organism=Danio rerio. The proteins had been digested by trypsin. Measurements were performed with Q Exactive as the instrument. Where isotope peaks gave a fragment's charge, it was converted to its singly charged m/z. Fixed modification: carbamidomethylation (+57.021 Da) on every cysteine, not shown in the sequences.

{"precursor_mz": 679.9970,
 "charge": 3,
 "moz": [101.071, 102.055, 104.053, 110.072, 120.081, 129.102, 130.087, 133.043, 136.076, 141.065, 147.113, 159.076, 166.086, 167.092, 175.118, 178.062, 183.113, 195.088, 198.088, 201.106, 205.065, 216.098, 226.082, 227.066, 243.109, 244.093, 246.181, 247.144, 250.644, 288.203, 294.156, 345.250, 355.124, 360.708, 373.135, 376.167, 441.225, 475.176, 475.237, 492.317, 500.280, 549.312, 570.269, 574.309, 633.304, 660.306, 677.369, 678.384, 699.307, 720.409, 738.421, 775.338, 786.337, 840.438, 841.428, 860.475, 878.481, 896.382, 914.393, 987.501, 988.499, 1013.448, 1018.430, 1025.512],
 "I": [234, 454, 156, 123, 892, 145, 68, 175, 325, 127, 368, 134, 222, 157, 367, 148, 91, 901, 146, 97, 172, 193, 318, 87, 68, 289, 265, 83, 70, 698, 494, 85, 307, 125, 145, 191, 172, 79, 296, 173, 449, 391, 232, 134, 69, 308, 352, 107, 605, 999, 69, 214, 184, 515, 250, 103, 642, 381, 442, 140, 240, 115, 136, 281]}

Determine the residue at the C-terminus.
Residue: lysine (K).

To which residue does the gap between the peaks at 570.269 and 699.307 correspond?
Spacing 129.038 -> glutamate (E), residue mass 129.043.

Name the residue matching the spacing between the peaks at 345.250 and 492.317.
The residue matching the gap of 147.067 is phenylalanine (F), residue mass 147.068.

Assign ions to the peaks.
mz,ion
147.113,y1 +K
246.181,y2 +V
345.250,y3 +V
492.317,y4 +F
720.409,y6 +PM
360.708,y6^2
878.481,y8 +GT
1025.512,y9 +M[Oxidation]
195.088,b2 +GH
294.156,b3 +V
441.225,b4 +F
570.269,b5 +E
699.307,b6 +E
786.337,b7 +S
914.393,b8 +Q
129.102,y1-18
130.087,y1-17
860.475,y8-18
896.382,b8-18
167.092,a2
141.065,internal GT-18
159.076,internal GT
198.088,internal SQ-18
205.065,internal M[Oxidation]G
216.098,internal SQ
247.144,internal VF
376.167,internal PMF
475.237,internal PMFV
574.309,internal PMFVV
101.071,imm Q
102.055,imm E
104.053,imm M
110.072,imm H
120.081,imm F

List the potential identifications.
GHVFEESQVM[Oxidation]GTPMFVVK [0.99]

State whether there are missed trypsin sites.
None.